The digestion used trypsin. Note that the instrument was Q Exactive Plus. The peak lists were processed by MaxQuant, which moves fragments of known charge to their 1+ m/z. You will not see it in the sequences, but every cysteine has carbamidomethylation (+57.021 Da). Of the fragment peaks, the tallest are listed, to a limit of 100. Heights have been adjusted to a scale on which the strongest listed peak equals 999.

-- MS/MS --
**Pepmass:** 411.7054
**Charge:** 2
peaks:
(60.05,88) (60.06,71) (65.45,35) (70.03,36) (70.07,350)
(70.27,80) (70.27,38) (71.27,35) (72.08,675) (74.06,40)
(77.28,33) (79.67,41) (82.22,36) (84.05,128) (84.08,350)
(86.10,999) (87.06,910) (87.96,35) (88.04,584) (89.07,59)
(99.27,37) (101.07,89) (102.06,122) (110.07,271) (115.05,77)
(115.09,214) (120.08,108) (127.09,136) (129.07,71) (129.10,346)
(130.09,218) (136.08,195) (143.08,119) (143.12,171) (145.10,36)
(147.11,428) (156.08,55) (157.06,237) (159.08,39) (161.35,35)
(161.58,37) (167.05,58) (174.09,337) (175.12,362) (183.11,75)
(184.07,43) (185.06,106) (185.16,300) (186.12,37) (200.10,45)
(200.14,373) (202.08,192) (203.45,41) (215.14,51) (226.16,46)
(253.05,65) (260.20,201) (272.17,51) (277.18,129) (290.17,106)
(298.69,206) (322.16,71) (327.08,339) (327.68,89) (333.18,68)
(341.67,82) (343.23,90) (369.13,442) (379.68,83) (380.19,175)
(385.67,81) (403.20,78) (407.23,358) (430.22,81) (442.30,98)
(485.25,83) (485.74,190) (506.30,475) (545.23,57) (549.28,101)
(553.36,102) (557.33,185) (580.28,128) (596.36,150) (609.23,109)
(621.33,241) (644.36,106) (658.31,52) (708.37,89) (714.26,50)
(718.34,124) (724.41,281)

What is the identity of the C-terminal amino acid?
That is lysine (K).

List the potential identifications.
NSDVM(ox)IK
Est. probability: 0.99

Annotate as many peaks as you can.
60.05 immonium S, 72.08 immonium V, 84.08 immonium K-17, 86.10 immonium L/I, 87.06 a1, 88.04 immonium D, 129.10 y1-18, 130.09 y1-17, 147.11 y1, 174.09 a2, 184.07 b2-18, 185.06 b2-17, 202.08 b2, 260.20 y2, 343.23 y3-64, 403.20 p-17^2, 407.23 y3, 442.30 y4-64, 506.30 y4, 557.33 y5-64, 621.33 y5, 644.36 y6-64, 708.37 y6

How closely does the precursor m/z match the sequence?
Calculated m/z 411.7049 implies an error of +1.1 ppm.